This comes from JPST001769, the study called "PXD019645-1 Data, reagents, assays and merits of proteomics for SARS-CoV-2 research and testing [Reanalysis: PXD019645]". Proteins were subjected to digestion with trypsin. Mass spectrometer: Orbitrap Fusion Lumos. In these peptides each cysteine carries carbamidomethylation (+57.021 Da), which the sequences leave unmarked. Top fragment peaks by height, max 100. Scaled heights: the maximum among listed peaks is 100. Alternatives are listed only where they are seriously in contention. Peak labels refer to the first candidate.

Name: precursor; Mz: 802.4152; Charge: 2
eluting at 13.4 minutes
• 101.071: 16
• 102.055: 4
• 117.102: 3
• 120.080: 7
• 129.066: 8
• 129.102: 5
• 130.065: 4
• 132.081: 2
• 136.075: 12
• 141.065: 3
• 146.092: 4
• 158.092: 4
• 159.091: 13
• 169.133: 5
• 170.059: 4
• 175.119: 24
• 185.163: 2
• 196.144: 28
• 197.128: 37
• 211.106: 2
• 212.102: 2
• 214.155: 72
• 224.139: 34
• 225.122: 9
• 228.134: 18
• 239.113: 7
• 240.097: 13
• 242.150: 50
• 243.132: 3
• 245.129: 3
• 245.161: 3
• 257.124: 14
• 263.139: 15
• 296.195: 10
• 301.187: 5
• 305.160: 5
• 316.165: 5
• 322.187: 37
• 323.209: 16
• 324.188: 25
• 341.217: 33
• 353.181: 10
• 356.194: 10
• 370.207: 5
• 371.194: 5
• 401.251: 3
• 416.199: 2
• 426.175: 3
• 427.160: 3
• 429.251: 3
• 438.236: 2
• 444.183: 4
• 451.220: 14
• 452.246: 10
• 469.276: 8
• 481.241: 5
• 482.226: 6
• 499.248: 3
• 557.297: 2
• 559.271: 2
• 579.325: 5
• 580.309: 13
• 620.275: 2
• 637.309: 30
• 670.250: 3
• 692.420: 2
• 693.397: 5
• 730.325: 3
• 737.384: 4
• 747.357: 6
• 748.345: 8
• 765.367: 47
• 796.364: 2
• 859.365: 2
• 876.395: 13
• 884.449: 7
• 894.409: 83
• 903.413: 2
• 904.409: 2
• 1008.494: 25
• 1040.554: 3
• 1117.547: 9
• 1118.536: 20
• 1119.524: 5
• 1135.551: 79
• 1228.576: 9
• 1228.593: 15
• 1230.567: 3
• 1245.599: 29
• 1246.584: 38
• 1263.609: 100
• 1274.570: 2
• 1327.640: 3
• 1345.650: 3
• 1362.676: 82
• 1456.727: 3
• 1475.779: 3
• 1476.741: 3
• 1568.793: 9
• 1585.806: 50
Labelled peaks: {"y1 +R": 175.12, "y2 +F": 322.19, "y4 +WE": 637.31, "y5 +Q": 765.37, "y6 +E": 894.41, "y8 +QL": 1135.55, "y9 +Q": 1263.61, "y10 +V": 1362.68, "b2 +QL": 242.15, "b3 +V": 341.22, "b4 +Q": 469.28, "y1-NH3": 158.09, "y2-NH3": 305.16, "y5-H2O": 747.36, "y5-NH3": 748.35, "y6-H2O": 876.40, "y8-H2O": 1117.55, "y8-H2O^2": 559.27, "y9-H2O": 1245.60, "y9-NH3": 1246.58, "y10-NH3": 1345.65, "b2-H2O": 224.14, "b2-NH3": 225.12, "b3-H2O": 323.21, "b3-NH3": 324.19, "b4-NH3": 452.25, "b5-H2O": 579.33, "b5-NH3": 580.31, "b6-NH3": 693.40, "a1": 101.07, "a2": 214.16, "int. VQ": 228.13, "int. LE": 243.13, "int. QQ": 257.12, "int. QLE-H2O": 353.18, "int. VQQ": 356.19, "int. QQL": 370.21, "int. QLE": 371.19, "int. QQLE": 499.25, "imm E": 102.06, "imm F": 120.08, "imm W": 159.09}
Peptide: QLVQQLEQWEFR (prob. 99%)
Mods: none | Calculated mass: 1602.8154 Da | Precursor mass error: +0.3 ppm | Backbone bonds with an ion: 8 of 11 | Precursor neutral mass: 1602.816 Da | Stretches of unproven order: Q1-L2, Q5-L6, W9-E10